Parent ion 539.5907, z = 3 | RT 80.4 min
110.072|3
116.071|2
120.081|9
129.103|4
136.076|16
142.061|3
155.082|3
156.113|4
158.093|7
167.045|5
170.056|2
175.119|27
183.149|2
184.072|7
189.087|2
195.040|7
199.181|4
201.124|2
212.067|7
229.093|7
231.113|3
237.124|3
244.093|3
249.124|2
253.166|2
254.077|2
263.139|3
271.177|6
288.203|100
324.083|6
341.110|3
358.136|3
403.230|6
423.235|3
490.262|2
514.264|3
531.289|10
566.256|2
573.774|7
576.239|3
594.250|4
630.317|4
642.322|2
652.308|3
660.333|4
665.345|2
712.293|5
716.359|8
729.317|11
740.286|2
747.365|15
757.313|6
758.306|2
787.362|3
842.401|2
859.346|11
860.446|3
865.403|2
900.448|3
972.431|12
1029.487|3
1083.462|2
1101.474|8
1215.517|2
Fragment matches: nothing assigned
Best hit: no peptide assigned
Neutral mass: 1615.750 Da

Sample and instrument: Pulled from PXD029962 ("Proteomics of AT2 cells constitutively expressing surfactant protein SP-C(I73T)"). Derived from Mus musculus. Experimental condition: strain: C57BL/6J; material: isolated lung alveolar type 2 cells; genotype: Sftpc I73T knock-in (I73T/CreERT). The digestion used trypsin. Run on Q Exactive HF, fragmented with HCD.